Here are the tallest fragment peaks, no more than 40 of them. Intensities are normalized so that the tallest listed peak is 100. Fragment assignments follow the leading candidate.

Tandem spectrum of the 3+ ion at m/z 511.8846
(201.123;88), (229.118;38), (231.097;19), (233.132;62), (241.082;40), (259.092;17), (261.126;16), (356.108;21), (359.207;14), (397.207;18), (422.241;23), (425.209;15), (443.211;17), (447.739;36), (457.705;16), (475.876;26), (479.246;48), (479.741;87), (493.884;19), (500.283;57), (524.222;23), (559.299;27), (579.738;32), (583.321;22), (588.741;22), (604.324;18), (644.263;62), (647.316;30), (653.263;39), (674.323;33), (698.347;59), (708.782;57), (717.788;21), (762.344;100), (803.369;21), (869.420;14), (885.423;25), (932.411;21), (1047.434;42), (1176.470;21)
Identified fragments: 422.241 (y3 +FQK), 559.299 (y4 +H), 674.323 (y5 +D), 803.369 (y6 +E), 932.411 (y7 +E), 1047.434 (y8 +D), 524.222 (y8^2), 1176.470 (y9 +E), 588.741 (y9^2), 653.263 (y10^2 +E), 717.788 (y11^2 +E), 229.118 (b2 +VE), 457.705 (y7-H2O^2), 579.738 (y9-H2O^2), 644.263 (y10-H2O^2), 708.782 (y11-H2O^2), 201.123 (a2), 231.097 (int. EE-CO), 241.082 (int. EE-H2O), 259.092 (int. EE)
Best hit: VEEEDEEDHFQK, confident
Molecular formula: C64H92N16O28
Matched intensity: 48%
Protein match: Protein FAM200A (FAM200A, Q8TCP9)
Location: 27-38
Order taken from the database: F10-K12

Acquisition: Source species: Homo sapiens. Sample conditions: run type: fraction series; material: cell lysate tryptic digest; method: 2D SCX-RP UHPLC-MS/MS, short gradients; fraction: SCX 20 mM salt step. Proteolysis was carried out with trypsin. Precursors were fragmented using HCD.